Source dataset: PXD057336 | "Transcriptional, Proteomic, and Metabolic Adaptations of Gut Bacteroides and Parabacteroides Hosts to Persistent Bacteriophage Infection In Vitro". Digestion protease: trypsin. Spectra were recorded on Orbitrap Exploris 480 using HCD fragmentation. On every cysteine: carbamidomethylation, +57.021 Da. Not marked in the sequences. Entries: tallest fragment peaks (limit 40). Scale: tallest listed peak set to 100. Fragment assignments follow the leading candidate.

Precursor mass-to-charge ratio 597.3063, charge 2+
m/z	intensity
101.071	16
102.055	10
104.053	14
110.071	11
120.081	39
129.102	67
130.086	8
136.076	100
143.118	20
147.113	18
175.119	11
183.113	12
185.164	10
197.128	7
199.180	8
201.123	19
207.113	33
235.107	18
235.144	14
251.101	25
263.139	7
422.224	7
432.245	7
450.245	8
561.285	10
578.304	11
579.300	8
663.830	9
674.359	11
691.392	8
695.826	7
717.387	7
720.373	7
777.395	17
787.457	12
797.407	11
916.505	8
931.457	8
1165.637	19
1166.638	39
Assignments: 147.113 -> y1 | 432.245 -> y4 | 561.285 -> y5 | 787.457 -> y7 | 129.102 -> y1-H2O | 130.086 -> y1-NH3 | 251.101 -> a2 | 101.071 -> Q immonium | 102.055 -> E immonium | 136.076 -> Y immonium
Candidates:
1. DYQLIEN[+0.9840]GIK (confidence 0.85)
2. something unlisted (confidence 0.15)
Elemental formula: C53H84N12O19
Calculated mass: 1192.5976 Da
Bond coverage: 4 of 9